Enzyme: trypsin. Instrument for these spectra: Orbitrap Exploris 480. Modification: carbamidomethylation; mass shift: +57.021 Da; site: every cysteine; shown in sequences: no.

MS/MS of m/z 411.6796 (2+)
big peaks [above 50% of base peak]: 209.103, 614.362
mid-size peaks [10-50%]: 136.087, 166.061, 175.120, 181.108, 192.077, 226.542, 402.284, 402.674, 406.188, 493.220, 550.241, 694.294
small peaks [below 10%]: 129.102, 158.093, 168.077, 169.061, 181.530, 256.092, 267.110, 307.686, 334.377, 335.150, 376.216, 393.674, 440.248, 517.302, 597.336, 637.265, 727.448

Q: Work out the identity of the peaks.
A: y1 = 175.120 | y2 = 335.150 | y3 = 406.188 | y4 = 493.220 | y5 = 550.241 | y7 = 694.294 | y5-17^2+ = 267.110 | b2-18 = 168.077 | b2-17 = 169.061 | b3-17 = 256.092 | a2 = 158.093 | parent-18^2+ = 402.674

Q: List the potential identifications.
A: QGSGSACR
How sure: 99%

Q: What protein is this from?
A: Diphosphomevalonate decarboxylase (DAEQUDRAFT_723847, A0A165SB91, Daedalea quercina), residues 152 to 159; the same sequence is also encoded elsewhere (other genes: 1).

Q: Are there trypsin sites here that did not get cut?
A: No missed cleavages.